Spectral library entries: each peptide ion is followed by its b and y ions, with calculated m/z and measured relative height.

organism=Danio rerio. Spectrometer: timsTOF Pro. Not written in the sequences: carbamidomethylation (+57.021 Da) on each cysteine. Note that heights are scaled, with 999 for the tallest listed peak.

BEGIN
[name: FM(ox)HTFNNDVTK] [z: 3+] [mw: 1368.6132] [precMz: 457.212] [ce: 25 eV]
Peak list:
pic 248.160 intensité 359 y2
pic 340.647 intensité 780 b5++
pic 347.229 intensité 156 y3
pic 432.170 intensité 999 b3
pic 462.256 intensité 843 y4
pic 469.733 intensité 780 y8++
pic 512.203 intensité 671 b8++
pic 533.218 intensité 515 b4
pic 538.262 intensité 578 y9++
pic 576.299 intensité 312 y5
pic 680.286 intensité 546 b5
pic 690.342 intensité 172 y6
pic 794.329 intensité 156 b6
pic 938.458 intensité 562 y8
END

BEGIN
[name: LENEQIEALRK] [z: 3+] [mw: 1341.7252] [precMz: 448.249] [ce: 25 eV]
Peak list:
pic 243.134 intensité 220 b2
pic 303.214 intensité 102 y2
pic 357.177 intensité 210 b3
pic 365.235 intensité 236 y6++
pic 416.298 intensité 258 y3
pic 486.219 intensité 274 b4
pic 487.335 intensité 999 y4
pic 493.785 intensité 279 y8++
pic 550.807 intensité 317 y9++
pic 598.817 intensité 290 b10++
pic 614.278 intensité 107 b5
pic 615.328 intensité 634 y10++
pic 616.378 intensité 607 y5
pic 729.462 intensité 317 y6
pic 857.520 intensité 150 y7
pic 927.442 intensité 107 b8
pic 986.563 intensité 199 y8
END

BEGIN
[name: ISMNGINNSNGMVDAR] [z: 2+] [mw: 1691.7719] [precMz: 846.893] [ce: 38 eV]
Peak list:
pic 246.156 intensité 468 y2
pic 332.164 intensité 196 b3
pic 361.183 intensité 704 y3
pic 446.207 intensité 214 b4
pic 460.251 intensité 179 y4
pic 503.228 intensité 999 b5
pic 591.292 intensité 167 y5
pic 616.312 intensité 243 b6
pic 648.313 intensité 121 y6
pic 762.356 intensité 133 y7
pic 849.388 intensité 52 y8
pic 931.430 intensité 139 b9
pic 963.431 intensité 58 y9
pic 1045.473 intensité 110 b10
pic 1077.474 intensité 58 y10
pic 1247.580 intensité 121 y12
pic 1332.604 intensité 58 b13
END

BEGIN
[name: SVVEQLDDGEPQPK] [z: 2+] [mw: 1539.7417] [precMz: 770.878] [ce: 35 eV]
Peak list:
pic 244.166 intensité 76 y2
pic 286.176 intensité 313 b3
pic 372.224 intensité 245 y3
pic 415.219 intensité 550 b4
pic 469.277 intensité 999 y4
pic 543.277 intensité 186 b5
pic 598.320 intensité 254 y5
pic 655.341 intensité 85 y6
pic 656.361 intensité 279 b6
pic 770.368 intensité 85 y7
pic 771.388 intensité 457 b7
pic 885.395 intensité 779 y8
pic 998.479 intensité 169 y9
pic 1072.479 intensité 93 b10
pic 1126.537 intensité 93 y10
pic 1255.580 intensité 85 y11
END

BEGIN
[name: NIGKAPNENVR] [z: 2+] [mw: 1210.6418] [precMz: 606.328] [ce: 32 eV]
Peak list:
pic 228.134 intensité 128 b2
pic 285.156 intensité 292 b3
pic 388.230 intensité 287 y3
pic 413.251 intensité 328 b4
pic 484.288 intensité 471 b5
pic 517.273 intensité 261 y4
pic 581.341 intensité 138 b6
pic 631.316 intensité 282 y5
pic 728.369 intensité 999 y6
pic 799.406 intensité 359 y7
pic 927.501 intensité 179 y8
pic 984.522 intensité 528 y9
pic 1097.606 intensité 210 y10
END

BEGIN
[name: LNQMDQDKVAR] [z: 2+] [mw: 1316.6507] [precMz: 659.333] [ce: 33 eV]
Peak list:
pic 228.134 intensité 131 b2
pic 345.224 intensité 513 y3
pic 356.193 intensité 683 b3
pic 473.319 intensité 999 y4
pic 487.233 intensité 302 b4
pic 588.346 intensité 302 y5
pic 602.260 intensité 263 b5
pic 716.405 intensité 789 y6
pic 831.432 intensité 736 y7
pic 845.346 intensité 289 b7
pic 962.472 intensité 894 y8
pic 1090.531 intensité 592 y9
pic 1204.574 intensité 539 y10
END

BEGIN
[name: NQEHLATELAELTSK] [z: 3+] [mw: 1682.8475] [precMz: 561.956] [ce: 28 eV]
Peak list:
pic 234.145 intensité 999 y2
pic 335.193 intensité 703 y3
pic 372.151 intensité 591 b3
pic 445.745 intensité 802 y8++
pic 509.210 intensité 802 b4
pic 577.319 intensité 492 y5
pic 622.294 intensité 366 b5
pic 648.356 intensité 478 y6
pic 693.331 intensité 267 b6
pic 761.440 intensité 619 y7
pic 794.379 intensité 830 b7
pic 890.483 intensité 549 y8
pic 1175.652 intensité 310 y11
pic 1236.585 intensité 859 b11
END

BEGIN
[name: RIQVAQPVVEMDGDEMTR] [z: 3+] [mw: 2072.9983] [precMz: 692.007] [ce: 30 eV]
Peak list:
pic 284.682 intensité 695 b5++
pic 397.238 intensité 317 b7++
pic 446.772 intensité 853 b8++
pic 477.686 intensité 999 y8++
pic 496.306 intensité 500 b9++
pic 497.319 intensité 451 b4
pic 536.250 intensité 475 y4
pic 542.208 intensité 329 y9++
pic 560.827 intensité 512 b10++
pic 568.357 intensité 122 b5
pic 591.742 intensité 573 y10++
pic 651.277 intensité 463 y5
pic 689.802 intensité 475 y12++
pic 696.415 intensité 707 b6
pic 708.298 intensité 110 y6
pic 823.325 intensité 317 y7
pic 892.536 intensité 280 b8
pic 954.366 intensité 122 y8
pic 1083.408 intensité 146 y9
pic 1182.477 intensité 122 y10
pic 1378.598 intensité 292 y12
END

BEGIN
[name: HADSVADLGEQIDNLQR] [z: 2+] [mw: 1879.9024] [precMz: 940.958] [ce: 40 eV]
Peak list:
pic 324.130 intensité 734 b3
pic 411.162 intensité 673 b4
pic 510.231 intensité 306 b5
pic 530.305 intensité 489 y4
pic 581.268 intensité 387 b6
pic 696.295 intensité 877 b7
pic 809.379 intensité 428 b8
pic 1015.517 intensité 184 y8
pic 1185.622 intensité 999 y10
pic 1236.585 intensité 184 b12
END

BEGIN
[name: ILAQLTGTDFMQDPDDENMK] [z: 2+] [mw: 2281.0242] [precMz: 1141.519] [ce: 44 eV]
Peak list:
pic 227.175 intensité 265 b2
pic 278.153 intensité 445 y2
pic 298.213 intensité 375 b3
pic 392.196 intensité 328 y3
pic 426.271 intensité 999 b4
pic 521.239 intensité 101 y4
pic 539.355 intensité 390 b5
pic 636.266 intensité 320 y5
pic 640.403 intensité 180 b6
pic 697.424 intensité 78 b7
pic 751.293 intensité 70 y6
pic 798.472 intensité 226 b8
pic 848.345 intensité 164 y7
pic 913.499 intensité 234 b9
pic 963.372 intensité 148 y8
pic 1060.567 intensité 187 b10
pic 1091.431 intensité 258 y9
pic 1222.471 intensité 320 y10
pic 1369.540 intensité 172 y11
pic 1434.693 intensité 94 b13
pic 1642.636 intensité 78 y14
END